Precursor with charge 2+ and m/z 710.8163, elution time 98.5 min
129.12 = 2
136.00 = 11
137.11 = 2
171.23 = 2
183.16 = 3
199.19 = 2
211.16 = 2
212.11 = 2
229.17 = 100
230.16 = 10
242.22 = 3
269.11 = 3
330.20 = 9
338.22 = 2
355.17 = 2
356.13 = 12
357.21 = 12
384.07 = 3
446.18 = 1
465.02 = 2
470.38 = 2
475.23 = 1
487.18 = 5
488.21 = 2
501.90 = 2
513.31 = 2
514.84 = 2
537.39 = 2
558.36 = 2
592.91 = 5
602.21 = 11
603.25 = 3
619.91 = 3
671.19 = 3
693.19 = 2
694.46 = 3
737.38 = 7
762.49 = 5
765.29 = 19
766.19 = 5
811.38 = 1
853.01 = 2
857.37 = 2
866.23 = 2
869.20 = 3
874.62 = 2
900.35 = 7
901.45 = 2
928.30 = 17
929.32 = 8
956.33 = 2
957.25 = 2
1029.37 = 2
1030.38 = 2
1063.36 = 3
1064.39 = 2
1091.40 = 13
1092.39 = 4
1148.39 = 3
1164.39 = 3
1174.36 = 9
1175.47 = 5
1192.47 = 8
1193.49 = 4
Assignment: AFHMDYYYTPL
Match confidence: 99%
PTMs: none
Elemental formula: C69H89N13O18S
Calculated monoisotopic mass: 1419.6169 Da
Precursor error: +0.8 ppm
Explained intensity: 70%
Bonds covered: 7 of 10
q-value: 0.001
Precursor neutral mass: 1419.618 Da
Cleavage: one end was not made by the enzyme
Stretches of unproven order: A1-H3, P10-L11
Peak identities: imm Y = 136.00 | y2-H2O = 211.16 | y2 = 229.17 | y3 = 330.20 | b3-H2O = 338.22 | b3 = 356.13 | b4 = 487.18 | b4+i = 488.21 | b5 = 602.21 | b5+i = 603.25 | a6 = 737.38 | b6 = 765.29 | b6+i = 766.19 | a7 = 900.35 | b7 = 928.30 | b7+i = 929.32 | a8 = 1063.36 | b8 = 1091.40 | b8+i = 1092.39 | a9 = 1164.39 | b9-H2O = 1174.36 | b9 = 1192.47 | b9+i = 1193.49

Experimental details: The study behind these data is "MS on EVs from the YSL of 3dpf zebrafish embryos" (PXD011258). Sampled organism(s): Danio rerio. Proteins were subjected to digestion with trypsin. The instrument in this experiment was LTQ Orbitrap; ions were fragmented by HCD. MS2 resolution: low (0.5 m/z tolerance).